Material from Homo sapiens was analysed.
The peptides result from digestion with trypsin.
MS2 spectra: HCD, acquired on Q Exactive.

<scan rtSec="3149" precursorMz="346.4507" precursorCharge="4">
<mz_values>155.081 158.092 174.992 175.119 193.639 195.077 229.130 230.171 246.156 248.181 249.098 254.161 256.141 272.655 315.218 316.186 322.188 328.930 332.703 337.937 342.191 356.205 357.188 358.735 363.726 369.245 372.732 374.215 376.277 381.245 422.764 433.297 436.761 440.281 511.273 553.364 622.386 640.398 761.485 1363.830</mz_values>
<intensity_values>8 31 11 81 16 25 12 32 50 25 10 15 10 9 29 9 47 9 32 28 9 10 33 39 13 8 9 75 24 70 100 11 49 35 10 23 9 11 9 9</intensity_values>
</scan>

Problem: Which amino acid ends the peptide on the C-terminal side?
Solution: R, that is, arginine.

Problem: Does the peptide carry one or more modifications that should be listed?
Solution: Yes, the peptide is modified: a TMT 6/10/11-plex tag on the N-terminus.

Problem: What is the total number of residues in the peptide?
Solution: 10 amino acid residues.

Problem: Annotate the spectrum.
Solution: y1 +R 175.119; y2 +A 246.156; y3 +Q 374.215; y4 +H 511.273; y4^2 256.141; b1^2 +[+229.1629]-R 193.639; b5^2 372.732; b6^2 +Q 436.761; y1-NH3 158.092; y2-NH3 229.130; y3-H2O 356.205; y3-NH3 357.188; b2-NH3 440.281; b3-NH3 553.364; b4-NH3 640.398; b5-H2O^2 363.726; parent-NH3^4 342.191; tag ion 230.171

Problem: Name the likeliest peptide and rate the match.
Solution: [+229.1629]-RALSSQHQAR
Chance of being right: 99%

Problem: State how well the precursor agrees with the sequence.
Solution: By calculation the m/z is 346.4508, which means an error of -0.3 ppm.

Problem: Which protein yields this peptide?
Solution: Endoplasmic reticulum chaperone BiP (HSPA5, P11021), residues 297 to 306.

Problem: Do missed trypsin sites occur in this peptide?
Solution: missed=1; after R1.

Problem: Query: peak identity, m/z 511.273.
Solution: m/z 511.273 represents y4, namely the last 4 residues (HQAR), charge 1+.